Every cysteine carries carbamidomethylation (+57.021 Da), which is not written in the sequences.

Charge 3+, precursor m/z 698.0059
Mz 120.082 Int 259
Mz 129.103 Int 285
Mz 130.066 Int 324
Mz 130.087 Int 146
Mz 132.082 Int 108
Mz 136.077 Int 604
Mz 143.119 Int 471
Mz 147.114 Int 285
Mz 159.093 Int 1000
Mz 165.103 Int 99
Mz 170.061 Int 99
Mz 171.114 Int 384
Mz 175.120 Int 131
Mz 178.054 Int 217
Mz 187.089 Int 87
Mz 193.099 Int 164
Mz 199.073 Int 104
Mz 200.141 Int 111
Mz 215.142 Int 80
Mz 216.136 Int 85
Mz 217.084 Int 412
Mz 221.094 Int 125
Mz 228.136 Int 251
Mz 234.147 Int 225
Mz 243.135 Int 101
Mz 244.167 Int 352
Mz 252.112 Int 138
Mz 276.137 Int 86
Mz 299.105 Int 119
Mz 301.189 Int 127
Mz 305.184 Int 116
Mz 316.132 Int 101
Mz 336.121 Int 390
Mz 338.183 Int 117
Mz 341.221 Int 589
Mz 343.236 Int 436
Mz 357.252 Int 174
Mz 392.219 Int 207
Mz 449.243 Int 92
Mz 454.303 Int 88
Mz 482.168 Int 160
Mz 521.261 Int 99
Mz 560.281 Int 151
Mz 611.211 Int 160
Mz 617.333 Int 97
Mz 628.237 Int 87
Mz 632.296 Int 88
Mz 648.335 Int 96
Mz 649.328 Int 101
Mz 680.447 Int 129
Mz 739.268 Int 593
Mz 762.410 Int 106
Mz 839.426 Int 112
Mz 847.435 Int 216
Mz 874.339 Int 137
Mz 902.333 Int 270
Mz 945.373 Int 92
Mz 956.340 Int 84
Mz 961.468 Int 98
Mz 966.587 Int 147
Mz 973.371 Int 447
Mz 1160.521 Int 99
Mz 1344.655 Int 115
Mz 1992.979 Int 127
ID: VAEDGETREETLLQESASK
Conf.: 99%
Formula: C85H142N24O37
Backbone bonds with an ion: 10 of 18
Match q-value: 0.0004
Protein: Protein bicaudal D homolog 1 (BICD1, Q96G01)
Protein positions: 83-101
Residues whose order the peaks leave open: E3-D4, G5-L12
What each peak is:
y1	147.114
y2	234.147
y3	305.184
y4	392.219
y5	521.261
y6	649.328
y7	762.410
y15(2+)	839.426
y17(2+)	961.468
y18	1992.979
b2	171.114
y1-H2O	129.103
y1-NH3	130.087
y2-H2O	216.136
y6-NH3	632.296
a2	143.119

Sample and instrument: The sample is from Homo sapiens. Conditions of this sample: strain: Jurkat clone E6-1; material: cells; medium: RPMI-1640 with 10% FBS. Proteolytic enzyme: trypsin. What were the spectra measured on? Q Exactive. These are deconvoluted peaks, so an ion of higher charge, the precursor included, can appear at its 1+ m/z.